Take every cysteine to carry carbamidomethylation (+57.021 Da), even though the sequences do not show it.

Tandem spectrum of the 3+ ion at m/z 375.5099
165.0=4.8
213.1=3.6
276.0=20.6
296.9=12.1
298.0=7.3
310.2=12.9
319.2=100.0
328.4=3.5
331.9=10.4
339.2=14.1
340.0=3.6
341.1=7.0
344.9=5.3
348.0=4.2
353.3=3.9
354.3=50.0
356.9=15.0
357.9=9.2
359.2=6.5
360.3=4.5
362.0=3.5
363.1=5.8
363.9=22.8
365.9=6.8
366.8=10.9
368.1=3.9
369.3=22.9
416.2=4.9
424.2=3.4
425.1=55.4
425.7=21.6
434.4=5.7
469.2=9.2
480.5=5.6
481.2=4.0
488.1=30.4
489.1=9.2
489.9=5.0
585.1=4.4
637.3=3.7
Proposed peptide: M(ox)QPDPAQGHK
Reliability: 99%
Mods: oxidation on M1 | Precursor mass error: -0.2 ppm | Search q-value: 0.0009 | Stretches of unproven order: M1-Q2, P3-D4, G8-K10
Peak labels: b2 at 276.0 | y6++ at 319.2 | y3 at 341.1 | y8++ at 425.1 | y4 at 469.2 | b4 at 488.1 | b4 isotope at 489.1 | b5 at 585.1 | y6 at 637.3

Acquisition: The sample: run type: standard; material: synthetic tryptic peptide pool. Spectra from Orbitrap Fusion ETD, fragmentation method CID. Fragment masses are of low resolution, good to about 0.5 m/z. No biological sample was used; the peptides were synthesised.